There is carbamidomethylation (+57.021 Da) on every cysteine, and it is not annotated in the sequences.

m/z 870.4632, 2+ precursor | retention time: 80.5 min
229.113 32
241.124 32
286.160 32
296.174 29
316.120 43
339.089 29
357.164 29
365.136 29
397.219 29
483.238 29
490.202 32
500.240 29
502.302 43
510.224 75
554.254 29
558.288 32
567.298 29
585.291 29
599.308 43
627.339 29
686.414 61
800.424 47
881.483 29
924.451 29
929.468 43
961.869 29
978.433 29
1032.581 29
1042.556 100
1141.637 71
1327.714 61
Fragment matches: 502.302: y5, 800.424: y8 +NPS, 929.468: y9 +E, 1042.556: y10 +L, 1141.637: y11 +V, 599.308: b6
First choice: EAIVDAVLENPSAGNLK (prob. 90%)
Molecular formula: C75H126N20O27
Precursor mass error: +1.0 ppm
Share of listed intensity explained: 29%
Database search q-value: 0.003
Order not shown by the fragments: E1-A6, N10-S12, A13-K17

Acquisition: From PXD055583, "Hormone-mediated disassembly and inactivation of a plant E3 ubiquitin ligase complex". Taxonomy: Arabidopsis thaliana. Protease: trypsin. Instrument = TripleTOF 5600.